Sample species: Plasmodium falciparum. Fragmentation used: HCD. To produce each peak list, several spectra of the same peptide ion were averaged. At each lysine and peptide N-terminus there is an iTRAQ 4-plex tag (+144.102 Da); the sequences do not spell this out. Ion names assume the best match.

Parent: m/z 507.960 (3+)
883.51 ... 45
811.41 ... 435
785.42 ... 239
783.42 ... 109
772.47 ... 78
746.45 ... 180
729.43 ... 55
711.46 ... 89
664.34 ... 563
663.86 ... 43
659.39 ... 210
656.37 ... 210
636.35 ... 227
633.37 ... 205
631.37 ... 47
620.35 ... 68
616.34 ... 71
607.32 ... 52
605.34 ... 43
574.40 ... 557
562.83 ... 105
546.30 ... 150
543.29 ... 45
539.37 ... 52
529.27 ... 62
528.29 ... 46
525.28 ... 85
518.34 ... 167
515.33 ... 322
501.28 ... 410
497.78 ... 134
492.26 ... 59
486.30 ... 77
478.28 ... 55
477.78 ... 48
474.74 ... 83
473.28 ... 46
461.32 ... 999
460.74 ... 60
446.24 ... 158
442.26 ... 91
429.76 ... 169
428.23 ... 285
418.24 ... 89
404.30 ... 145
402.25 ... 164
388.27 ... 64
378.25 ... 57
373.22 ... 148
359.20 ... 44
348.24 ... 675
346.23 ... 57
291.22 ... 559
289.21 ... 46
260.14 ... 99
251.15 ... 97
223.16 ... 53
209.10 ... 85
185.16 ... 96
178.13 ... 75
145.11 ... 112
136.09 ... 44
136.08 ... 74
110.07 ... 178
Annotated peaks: y1 +K = 291.22, y2 +G = 348.24, y3 +L = 461.32, y4 +L = 574.40, y5 +H = 711.46, b2 +LD = 373.22, b3 +Q = 501.28, b4 +Y = 664.34, b5 +F = 811.41, b6 2+ +H = 474.74, a3 = 473.28, a4 = 636.35, a5 = 783.42, int HL-CO = 223.16, int HL = 251.15, imm H = 110.07, imm Y = 136.08, whole tag = 145.11
Best candidate: LDQYFHLLGK, high, 99%
Modifications: only the fixed ones | Molecular formula: C67[13C]6H112N16[15N]2O17 | Intensity explained: 53% | Source protein: Uncharacterized protein MAL13P1.304 (MAL13P1.304, Q8ID94) | Protein's organism: Plasmodium falciparum | Order taken from the database: L1-D2